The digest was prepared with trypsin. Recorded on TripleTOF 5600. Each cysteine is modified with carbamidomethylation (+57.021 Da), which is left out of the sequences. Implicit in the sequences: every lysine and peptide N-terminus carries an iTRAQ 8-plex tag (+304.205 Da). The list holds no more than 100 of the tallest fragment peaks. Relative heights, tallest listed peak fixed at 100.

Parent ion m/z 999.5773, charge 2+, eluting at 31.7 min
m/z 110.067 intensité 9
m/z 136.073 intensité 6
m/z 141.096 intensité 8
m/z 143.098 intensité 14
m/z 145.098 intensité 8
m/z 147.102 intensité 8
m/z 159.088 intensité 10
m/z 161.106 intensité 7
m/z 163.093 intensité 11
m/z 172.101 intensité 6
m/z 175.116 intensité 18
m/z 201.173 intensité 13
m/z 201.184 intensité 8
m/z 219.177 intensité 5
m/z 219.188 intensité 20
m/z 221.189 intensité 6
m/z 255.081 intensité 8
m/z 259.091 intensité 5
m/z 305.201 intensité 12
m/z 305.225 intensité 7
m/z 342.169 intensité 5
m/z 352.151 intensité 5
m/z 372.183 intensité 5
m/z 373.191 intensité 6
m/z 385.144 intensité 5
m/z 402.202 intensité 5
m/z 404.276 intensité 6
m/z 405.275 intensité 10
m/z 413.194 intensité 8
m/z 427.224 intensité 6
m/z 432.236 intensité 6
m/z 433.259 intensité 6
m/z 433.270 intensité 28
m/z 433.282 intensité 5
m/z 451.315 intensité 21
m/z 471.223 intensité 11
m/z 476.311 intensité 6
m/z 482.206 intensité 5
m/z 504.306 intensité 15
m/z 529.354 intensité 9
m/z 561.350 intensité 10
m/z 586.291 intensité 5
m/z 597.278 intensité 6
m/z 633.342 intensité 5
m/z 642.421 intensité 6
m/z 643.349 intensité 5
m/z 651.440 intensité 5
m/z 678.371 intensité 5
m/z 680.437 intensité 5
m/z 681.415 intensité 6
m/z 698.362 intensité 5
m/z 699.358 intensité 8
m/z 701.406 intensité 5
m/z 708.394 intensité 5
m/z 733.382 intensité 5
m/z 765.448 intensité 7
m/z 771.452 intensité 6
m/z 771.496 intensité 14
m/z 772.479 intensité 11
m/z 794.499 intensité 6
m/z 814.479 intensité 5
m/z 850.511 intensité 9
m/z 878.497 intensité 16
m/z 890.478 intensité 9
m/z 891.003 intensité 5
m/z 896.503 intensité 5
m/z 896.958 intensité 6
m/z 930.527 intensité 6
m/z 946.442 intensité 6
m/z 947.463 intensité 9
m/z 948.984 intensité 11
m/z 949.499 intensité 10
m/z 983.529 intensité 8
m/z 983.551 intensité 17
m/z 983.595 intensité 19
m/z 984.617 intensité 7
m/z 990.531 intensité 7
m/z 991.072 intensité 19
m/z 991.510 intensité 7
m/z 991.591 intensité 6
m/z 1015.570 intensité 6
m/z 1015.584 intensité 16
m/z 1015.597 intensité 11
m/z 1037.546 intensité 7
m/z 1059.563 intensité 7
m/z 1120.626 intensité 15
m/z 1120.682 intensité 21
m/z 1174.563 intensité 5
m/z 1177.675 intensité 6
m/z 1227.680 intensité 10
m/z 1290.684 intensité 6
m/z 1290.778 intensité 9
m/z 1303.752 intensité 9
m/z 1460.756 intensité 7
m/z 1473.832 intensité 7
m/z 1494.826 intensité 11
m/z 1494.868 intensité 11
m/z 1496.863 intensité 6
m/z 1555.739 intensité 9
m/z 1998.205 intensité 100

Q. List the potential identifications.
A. QAGFGIHPDEIAAIVR
Reliability: very high, 99%

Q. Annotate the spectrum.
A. 175.12 y1 | 529.35 y5 | 642.42 y6 | 983.55 y9 | 1120.63 y10 | 1494.83 y14 | 433.27 b1 | 504.31 b2 | 708.39 b4 | 878.50 b6 | 1015.57 b7 | 405.28 a1 | 476.31 a2 | 850.51 a6